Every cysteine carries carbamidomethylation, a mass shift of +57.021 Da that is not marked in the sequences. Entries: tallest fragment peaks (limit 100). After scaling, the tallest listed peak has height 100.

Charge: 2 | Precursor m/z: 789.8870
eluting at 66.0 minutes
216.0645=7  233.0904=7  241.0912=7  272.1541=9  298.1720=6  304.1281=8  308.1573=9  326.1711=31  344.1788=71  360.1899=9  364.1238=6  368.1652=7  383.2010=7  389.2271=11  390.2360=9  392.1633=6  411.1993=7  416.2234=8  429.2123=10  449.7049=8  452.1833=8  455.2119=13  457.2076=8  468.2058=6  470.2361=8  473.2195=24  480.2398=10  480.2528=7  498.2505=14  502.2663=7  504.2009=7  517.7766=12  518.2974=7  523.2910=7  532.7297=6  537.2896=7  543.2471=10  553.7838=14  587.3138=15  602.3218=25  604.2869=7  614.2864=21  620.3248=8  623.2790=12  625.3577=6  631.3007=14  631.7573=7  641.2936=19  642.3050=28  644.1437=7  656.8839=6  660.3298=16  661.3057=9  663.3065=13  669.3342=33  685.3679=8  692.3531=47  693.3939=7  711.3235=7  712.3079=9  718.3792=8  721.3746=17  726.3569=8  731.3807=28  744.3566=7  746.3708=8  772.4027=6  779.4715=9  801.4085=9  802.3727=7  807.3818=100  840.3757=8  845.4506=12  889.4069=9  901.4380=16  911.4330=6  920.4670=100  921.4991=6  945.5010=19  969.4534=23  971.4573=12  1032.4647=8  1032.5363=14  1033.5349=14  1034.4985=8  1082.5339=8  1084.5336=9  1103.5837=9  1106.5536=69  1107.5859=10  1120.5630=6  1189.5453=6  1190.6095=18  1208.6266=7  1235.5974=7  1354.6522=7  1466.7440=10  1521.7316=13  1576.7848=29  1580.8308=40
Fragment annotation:
  390.2360 y4
  692.3531 y7 +SNT
  807.3818 y8 +D
  920.4670 y9 +L
  1106.5536 y10 +W
  553.7838 y10^2
  1235.5974 y11 +E
  344.1788 b3 +ETI
  473.2195 b4 +E
  772.4027 b6 +WL
  1189.5453 b10
  587.3138 y6-H2O
  326.1711 b3-H2O
  455.2119 b4-H2O
  641.2936 b5-H2O
  429.2123 internal IEW
Matches:
* ETIEWLDSNTTAAK 90%
Modifications: none; Molecular formula: C68H107N17O26; Precursor error: +1.3 ppm; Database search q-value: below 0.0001; Organism: Schizosaccharomyces pombe; Observed mass: 1577.759 Da

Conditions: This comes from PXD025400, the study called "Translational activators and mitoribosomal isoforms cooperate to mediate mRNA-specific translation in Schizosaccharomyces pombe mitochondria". Sample source (organism): Schizosaccharomyces pombe 927. The sample was digested using trypsin. The data come from timsTOF Pro.